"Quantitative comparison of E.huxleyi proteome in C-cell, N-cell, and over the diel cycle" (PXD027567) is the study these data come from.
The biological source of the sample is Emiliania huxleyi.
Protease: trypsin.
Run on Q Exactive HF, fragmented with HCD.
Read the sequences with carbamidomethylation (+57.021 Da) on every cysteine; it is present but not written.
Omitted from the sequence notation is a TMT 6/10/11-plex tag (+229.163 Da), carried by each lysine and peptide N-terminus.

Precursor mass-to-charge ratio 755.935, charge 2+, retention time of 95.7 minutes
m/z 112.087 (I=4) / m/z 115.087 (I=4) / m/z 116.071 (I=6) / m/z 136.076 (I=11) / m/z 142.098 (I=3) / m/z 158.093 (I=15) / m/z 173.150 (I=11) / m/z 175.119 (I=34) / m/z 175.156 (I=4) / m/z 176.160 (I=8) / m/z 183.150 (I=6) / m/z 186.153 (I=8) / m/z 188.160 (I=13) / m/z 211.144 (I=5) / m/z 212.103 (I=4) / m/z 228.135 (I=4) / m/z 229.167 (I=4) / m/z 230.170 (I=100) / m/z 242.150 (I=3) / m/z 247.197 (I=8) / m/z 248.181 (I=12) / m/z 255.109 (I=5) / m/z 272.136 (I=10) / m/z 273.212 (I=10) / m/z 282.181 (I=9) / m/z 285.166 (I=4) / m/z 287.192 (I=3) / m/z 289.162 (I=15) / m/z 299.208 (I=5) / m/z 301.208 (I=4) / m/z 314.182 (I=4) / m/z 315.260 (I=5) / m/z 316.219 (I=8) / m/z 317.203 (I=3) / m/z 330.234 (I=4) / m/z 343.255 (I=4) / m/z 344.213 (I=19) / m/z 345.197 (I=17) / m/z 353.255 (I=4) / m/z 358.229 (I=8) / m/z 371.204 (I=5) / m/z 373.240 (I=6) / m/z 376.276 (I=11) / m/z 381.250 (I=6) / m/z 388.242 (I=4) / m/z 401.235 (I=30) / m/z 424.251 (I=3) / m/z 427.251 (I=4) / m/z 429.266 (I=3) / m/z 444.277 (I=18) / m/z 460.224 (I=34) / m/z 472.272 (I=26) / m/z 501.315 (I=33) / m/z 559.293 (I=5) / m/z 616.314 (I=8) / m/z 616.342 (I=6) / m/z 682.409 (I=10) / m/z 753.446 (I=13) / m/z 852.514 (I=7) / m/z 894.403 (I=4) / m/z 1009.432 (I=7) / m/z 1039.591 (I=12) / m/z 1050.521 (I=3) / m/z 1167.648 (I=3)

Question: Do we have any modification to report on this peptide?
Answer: Nope.

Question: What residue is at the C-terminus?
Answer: R, that is, arginine.

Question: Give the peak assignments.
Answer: 175.119 y1 | 289.162 y2 | 1039.591 y9 | 1167.648 y11 | 344.213 b1 | 401.235 b2 | 472.272 b3 | 682.409 b5 | 753.446 b6 | 852.514 b7 | 158.093 y1-NH3 | 272.136 y2-NH3 | 316.219 a1 | 373.240 a2 | 444.277 a3 | 282.181 int(APL) | 381.250 int(PLAV) | 112.087 imm. R-NH3 | 230.170 tag ion

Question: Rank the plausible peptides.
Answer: NGAPLAVIQENR
Assignment confidence: firm, 99%

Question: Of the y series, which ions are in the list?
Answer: y1, y2, y9 and y11.

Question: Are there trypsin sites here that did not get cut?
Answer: Zero missed sites.

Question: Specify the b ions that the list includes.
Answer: b1, b2, b3, b5, b6 and b7.